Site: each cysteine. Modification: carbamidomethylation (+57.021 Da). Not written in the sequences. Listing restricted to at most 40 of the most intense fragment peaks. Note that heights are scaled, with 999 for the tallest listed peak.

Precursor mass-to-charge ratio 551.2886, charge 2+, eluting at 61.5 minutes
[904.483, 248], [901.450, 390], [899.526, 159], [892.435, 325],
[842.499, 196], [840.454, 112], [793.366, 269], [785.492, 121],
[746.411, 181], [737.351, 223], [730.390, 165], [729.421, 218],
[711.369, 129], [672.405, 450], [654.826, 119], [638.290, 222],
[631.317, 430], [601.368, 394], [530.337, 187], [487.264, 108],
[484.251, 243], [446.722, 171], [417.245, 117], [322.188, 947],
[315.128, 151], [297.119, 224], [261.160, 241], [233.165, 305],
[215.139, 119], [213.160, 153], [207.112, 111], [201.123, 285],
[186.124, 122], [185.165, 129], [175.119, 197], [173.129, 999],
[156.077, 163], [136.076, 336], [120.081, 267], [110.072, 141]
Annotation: 156.077 y1 +H | 484.251 y4 +SQI | 631.317 y5 +F | 730.390 y6 +V | 901.450 y8 +GN | 201.123 b2 +SL | 173.129 a2 | 110.072 imm H | 120.081 imm F
Sequence: SLGNVFSQIH, firm, 99%
Calculated mass: 1100.5615 Da; Explained intensity: 31%; Bond coverage: 5 of 9; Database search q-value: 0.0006; Specificity: one end was not made by the enzyme; Order not shown by the fragments: S1-L2, G3-N4, S7-I9

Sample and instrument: Taxon: Rattus norvegicus. Conditions of this sample: strain: Sprague-Dawley; material: primary hippocampal neurons; extract: streptavidin pull-down of biotinylated proteins. Protein digestion was performed with trypsin. MS/MS fragmentation: HCD.